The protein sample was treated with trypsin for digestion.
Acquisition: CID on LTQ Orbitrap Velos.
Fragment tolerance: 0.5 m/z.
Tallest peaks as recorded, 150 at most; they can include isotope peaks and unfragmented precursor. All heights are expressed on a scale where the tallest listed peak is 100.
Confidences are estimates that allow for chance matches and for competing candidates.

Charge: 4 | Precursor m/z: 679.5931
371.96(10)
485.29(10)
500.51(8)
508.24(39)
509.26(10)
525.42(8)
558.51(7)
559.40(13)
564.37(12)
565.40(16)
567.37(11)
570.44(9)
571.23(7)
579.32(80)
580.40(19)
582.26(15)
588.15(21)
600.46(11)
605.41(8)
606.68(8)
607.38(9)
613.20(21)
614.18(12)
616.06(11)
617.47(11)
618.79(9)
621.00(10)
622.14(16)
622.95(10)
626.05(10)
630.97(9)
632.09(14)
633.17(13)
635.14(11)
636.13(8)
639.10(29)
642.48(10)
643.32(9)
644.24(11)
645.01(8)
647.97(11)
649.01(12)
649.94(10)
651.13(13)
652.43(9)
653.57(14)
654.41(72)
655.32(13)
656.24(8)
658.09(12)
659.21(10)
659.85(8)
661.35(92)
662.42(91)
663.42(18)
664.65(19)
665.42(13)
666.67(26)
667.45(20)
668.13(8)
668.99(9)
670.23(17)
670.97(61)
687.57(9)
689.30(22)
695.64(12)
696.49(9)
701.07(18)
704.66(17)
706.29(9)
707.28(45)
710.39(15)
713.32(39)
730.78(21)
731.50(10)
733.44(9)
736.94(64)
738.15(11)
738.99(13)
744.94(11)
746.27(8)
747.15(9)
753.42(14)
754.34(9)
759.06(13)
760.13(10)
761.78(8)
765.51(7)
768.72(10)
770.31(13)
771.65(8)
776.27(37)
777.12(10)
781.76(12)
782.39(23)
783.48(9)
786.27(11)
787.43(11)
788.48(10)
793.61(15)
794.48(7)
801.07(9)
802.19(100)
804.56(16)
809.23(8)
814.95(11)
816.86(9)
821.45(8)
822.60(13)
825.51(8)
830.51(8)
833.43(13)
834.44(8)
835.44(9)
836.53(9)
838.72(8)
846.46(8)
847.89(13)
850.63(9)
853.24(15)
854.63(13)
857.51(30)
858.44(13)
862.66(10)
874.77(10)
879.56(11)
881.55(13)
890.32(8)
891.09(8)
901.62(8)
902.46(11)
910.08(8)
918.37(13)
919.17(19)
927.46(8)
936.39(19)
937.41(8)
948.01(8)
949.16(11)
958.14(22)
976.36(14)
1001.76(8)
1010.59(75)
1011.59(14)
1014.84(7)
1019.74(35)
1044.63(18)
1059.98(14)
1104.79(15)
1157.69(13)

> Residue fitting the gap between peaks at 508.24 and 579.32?
For a gap of 71.08, the match is alanine (A), with residue mass 71.04.

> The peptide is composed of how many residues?
The peptide is 26 residues long.

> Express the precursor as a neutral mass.
Neutral mass = 4 × (m/z − 1.00728) = 2714.343 Da.

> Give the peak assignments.
485.29 -> b5 | 508.24 -> y3 | 509.26 -> y3 13C | 579.32 -> y4 | 580.40 -> y4 13C | 687.57 -> b13^2 | 753.42 -> b8 | 765.51 -> y6 | 879.56 -> y8 | 919.17 -> b18^2 | 936.39 -> y9 | 937.41 -> y9 13C | 1010.59 -> y19^2 | 1019.74 -> b21^2 | 1104.79 -> b23^2

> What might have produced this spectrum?
GSNLINPGTDKYLYATAGGGSVAFWR
Confidence in the match: very high

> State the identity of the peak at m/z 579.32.
The peak at m/z 579.32 comes from y4, that is, the last 4 residues (AFWR), charge 1+.

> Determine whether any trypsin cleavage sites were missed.
1 in total, after K11.

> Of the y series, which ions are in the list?
y3, y4, y6, y8, y9 and y19.

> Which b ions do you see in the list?
b5, b8, b13, b18, b21 and b23.